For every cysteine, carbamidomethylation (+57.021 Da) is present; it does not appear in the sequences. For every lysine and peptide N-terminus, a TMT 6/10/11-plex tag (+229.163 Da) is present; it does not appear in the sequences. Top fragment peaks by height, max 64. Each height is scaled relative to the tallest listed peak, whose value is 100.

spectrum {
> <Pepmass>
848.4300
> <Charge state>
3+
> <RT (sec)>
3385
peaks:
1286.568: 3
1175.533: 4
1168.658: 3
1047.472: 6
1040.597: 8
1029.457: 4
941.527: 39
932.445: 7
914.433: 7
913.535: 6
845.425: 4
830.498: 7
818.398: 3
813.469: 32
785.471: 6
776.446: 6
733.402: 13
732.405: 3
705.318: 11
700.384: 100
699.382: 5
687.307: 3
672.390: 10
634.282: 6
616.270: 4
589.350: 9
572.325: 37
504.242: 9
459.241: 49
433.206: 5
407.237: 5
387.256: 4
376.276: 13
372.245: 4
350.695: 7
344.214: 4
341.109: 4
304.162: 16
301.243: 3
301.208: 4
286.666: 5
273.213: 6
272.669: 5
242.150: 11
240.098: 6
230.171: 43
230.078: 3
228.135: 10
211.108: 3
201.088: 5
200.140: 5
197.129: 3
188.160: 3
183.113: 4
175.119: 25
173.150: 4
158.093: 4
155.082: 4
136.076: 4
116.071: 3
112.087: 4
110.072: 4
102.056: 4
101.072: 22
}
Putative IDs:
#1 NDLQLQVQAESENLLDAEER: probable
Elemental formula: C103[13C]4H176N29[15N]O41
Calculated monoisotopic mass: 2542.2714 Da
Error: -1.3 ppm
Backbone bonds with an ion: 12 of 19
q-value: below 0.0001
From protein: Myosin-3 (Myh3, P13541)
Taxon: Mus musculus
Peak annotations: 101.072 is imm(Q); 102.056 is imm(E); 112.087 is imm(R-NH3); 158.093 is y1-NH3+; 175.119 is y1+; 200.140 is internal QV-CO; 201.088 is internal AE; 228.135 is internal QV; 230.171 is intact tag; 242.150 is internal LQ; 304.162 is y2+; 344.214 is b1+; 433.206 is y3+; 459.241 is b2+; 504.242 is y4+; 572.325 is b3+; 672.390 is a4+; 700.384 is b4+; 785.471 is a5+; 813.469 is b5+; 913.535 is a6+; 941.527 is b6+; 1040.597 is b7+; 1168.658 is b8+

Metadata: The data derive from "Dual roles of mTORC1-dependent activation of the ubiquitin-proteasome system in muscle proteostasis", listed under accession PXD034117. Sample origin: Mus musculus. Sample details: material: skeletal muscle. The enzyme used for digestion was trypsin. The peptides were measured on Q Exactive HF.